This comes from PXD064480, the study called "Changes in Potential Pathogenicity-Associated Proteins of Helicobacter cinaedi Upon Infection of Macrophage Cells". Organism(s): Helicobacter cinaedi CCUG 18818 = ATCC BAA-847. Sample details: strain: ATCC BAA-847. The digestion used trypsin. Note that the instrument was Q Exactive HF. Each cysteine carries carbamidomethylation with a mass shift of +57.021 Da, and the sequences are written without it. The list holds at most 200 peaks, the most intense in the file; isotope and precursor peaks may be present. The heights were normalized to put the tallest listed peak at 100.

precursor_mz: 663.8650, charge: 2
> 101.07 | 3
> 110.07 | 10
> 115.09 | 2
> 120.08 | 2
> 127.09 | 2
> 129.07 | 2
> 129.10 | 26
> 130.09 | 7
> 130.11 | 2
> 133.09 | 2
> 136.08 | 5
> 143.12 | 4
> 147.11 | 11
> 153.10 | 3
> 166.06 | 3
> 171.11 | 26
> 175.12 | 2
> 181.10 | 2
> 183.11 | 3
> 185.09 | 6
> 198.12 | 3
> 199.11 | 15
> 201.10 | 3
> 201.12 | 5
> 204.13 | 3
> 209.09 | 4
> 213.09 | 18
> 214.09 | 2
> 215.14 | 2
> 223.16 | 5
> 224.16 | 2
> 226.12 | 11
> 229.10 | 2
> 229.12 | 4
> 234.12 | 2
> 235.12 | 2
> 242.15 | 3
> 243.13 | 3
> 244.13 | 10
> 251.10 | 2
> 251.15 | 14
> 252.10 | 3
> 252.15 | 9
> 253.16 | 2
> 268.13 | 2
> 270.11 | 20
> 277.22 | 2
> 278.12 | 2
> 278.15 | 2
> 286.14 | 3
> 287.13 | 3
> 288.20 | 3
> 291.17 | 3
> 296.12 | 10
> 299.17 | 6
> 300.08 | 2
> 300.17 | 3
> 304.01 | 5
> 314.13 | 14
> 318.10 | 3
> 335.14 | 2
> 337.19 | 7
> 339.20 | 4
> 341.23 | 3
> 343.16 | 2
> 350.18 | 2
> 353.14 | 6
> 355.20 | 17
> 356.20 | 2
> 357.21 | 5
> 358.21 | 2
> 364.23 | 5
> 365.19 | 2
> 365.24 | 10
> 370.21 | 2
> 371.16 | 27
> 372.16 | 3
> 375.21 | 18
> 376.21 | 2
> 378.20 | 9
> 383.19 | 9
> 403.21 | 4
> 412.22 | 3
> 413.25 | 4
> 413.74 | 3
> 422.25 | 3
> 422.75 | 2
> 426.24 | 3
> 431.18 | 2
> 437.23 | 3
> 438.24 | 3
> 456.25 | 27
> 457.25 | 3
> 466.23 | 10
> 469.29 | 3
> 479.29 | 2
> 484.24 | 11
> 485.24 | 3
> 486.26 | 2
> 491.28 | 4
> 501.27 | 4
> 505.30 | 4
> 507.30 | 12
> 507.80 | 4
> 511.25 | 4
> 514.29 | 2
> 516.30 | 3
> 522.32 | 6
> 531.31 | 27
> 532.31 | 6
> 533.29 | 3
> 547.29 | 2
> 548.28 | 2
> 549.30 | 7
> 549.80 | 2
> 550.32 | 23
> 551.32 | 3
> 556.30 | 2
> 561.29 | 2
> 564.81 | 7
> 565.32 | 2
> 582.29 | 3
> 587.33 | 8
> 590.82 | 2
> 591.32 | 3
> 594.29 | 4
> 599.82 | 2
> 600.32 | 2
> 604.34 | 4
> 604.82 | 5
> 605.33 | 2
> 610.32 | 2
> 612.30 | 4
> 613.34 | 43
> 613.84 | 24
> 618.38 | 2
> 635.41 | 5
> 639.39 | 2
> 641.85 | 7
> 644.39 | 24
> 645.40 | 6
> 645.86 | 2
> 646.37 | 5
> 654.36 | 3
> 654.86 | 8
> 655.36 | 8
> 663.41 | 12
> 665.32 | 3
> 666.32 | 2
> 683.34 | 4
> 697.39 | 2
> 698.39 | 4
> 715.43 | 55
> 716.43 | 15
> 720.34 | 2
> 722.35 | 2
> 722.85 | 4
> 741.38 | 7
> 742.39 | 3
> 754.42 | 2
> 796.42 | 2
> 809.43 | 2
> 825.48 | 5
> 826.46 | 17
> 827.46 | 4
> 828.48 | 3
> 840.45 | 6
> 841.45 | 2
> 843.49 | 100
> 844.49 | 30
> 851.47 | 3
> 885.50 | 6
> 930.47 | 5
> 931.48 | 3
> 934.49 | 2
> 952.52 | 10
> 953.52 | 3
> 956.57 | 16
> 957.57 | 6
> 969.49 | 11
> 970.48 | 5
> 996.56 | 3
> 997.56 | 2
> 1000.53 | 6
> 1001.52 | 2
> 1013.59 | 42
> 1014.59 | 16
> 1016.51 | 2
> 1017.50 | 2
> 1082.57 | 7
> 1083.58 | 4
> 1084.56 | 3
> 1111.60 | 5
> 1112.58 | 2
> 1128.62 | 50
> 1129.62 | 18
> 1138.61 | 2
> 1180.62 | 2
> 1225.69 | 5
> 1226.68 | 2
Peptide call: TPDGIQAIRPMK 0.99
Mods: none
Calculated monoisotopic mass: 1325.7126 Da
Precursor mass error: +2.2 ppm
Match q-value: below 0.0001
Protein match: Cell shape-determining protein MreB (mreB, A0AAI8MQJ2)
Species: Helicobacter cinaedi
Neutral mass: 1325.715 Da
Residues whose order the peaks leave open: none
Peak identities:
- imm(Q), 101.07
- y1-18, 129.10
- y1-17, 130.09
- y1-18 iso1, 130.11
- y1, 147.11
- a2, 171.11
- b2-18, 181.10
- PD-28 internal, 185.09
- b2, 199.11
- PD internal, 213.09
- PD internal iso1, 214.09
- IQ internal, 242.15
- PDG internal, 270.11
- y2, 278.15
- a3, 286.14
- b3-18, 296.12
- GIQ internal, 299.17
- GIQ internal iso1, 300.17
- b3, 314.13
- AIR internal, 341.23
- b4-18, 353.14
- GIQA internal, 370.21
- b4, 371.16
- b4 iso1, 372.16
- y3, 375.21
- y3 iso1, 376.21
- PDGI internal, 383.19
- y7-17(2+), 413.74
- y7(2+), 422.25
- a5, 456.25
- a5 iso1, 457.25
- b5-18, 466.23
- QAIR internal, 469.29
- b5, 484.24
- b5 iso1, 485.24
- y9(2+), 507.30
- y9(2+) iso1, 507.80
- PDGIQ internal, 511.25
- y4-17, 514.29
- y4, 531.31
- y4 iso1, 532.31
- y10-17(2+), 556.30
- y10(2+), 564.81
- y10(2+) iso1, 565.32
- PDGIQA internal, 582.29
- b11(2+), 590.82
- b11(2+) iso1, 591.32
- b6-18, 594.29
- y11-18(2+), 604.34
- y11-17(2+), 604.82
- y11-17(2+) iso1, 605.33
- b6, 612.30
- y11(2+), 613.34
- y11(2+) iso1, 613.84
- y5, 644.39
- y5 iso1, 645.40
- precursor-18(2+), 654.86
- precursor-18(2+) iso1, 655.36
- b7, 683.34
- y6, 715.43
- y6 iso1, 716.43
- b8, 796.42
- y7-17, 826.46
- y7-17 iso1, 827.46
- y7, 843.49
- y7 iso1, 844.49
- b9, 952.52
- b9 iso1, 953.52
- y8, 956.57
- y8 iso1, 957.57
- y9-17, 996.56
- y9-17 iso1, 997.56
- y9, 1013.59
- y9 iso1, 1014.59
- y10-17, 1111.60
- y10, 1128.62
- y10 iso1, 1129.62
- b11, 1180.62